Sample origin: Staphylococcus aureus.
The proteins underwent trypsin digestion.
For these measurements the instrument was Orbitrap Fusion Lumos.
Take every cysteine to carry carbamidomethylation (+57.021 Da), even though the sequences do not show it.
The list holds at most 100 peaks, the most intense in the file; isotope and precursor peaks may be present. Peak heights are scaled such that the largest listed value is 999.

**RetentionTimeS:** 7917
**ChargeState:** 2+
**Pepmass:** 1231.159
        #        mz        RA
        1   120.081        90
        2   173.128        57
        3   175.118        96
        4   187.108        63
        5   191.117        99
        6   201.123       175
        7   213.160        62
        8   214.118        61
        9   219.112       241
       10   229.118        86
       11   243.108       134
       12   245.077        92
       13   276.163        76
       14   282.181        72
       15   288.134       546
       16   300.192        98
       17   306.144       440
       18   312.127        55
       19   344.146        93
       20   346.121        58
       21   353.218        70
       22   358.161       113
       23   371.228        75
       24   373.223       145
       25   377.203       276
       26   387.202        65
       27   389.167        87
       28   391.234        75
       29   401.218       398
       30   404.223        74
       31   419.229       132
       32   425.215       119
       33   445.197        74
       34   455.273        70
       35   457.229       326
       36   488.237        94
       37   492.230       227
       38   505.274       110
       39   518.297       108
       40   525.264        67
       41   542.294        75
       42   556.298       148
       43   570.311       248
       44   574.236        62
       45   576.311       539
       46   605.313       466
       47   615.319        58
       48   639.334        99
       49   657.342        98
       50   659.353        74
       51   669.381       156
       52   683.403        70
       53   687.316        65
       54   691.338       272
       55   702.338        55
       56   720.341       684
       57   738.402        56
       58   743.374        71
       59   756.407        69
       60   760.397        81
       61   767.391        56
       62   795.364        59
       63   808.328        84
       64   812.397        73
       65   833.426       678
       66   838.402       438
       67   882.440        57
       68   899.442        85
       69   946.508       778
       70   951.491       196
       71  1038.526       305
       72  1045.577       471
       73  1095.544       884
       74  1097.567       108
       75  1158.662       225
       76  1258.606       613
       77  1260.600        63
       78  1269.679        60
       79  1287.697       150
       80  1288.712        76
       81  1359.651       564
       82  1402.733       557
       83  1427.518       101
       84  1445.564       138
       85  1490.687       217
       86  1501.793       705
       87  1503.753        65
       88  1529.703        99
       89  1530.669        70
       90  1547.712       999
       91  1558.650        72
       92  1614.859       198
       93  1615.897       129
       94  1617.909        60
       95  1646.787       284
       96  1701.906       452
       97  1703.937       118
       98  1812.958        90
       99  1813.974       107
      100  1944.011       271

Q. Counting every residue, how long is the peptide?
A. 22 residues.

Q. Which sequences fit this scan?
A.
- AFSLVNQSIVDELVIIDLDTEK (prob. 99%)

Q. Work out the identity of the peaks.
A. 946.51 y8, 1501.79 y13, 720.34 y6, 833.43 y7, 1402.73 y12, 288.13 b3-H2O, 1045.58 y9, 605.31 y5, 1701.91 y15, 306.14 b3, 401.22 b4-H2O, 457.23 internal IVDE, 377.20 y3, 1944.01 y17, 219.11 b2, 492.23 y4, 1158.66 y10, 201.12 internal SL, 1287.70 y11, 243.11 internal NQ, 419.23 b4, 358.16 internal DEL, 518.30 b5, 1813.97 y16-NH3 M+1, 191.12 a2, 300.19 internal SLV, 344.15 internal VDE, 245.08 internal DE, 1812.96 y16-NH3, 120.08 imm F, 229.12 internal ID, 760.40 b7, 1288.71 y11 M+1, 391.23 a4, 282.18 internal SLV-H2O, 743.37 b7-NH3, 213.16 internal LV, 214.12 internal VN, 1269.68 y11-H2O, 615.32 b6-NH3, 346.12 internal DTE, 173.13 internal SL-CO, 702.34 y6-H2O

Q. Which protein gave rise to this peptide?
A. L-lactate dehydrogenase 1 (ldh1, P65255), residues 22 to 43.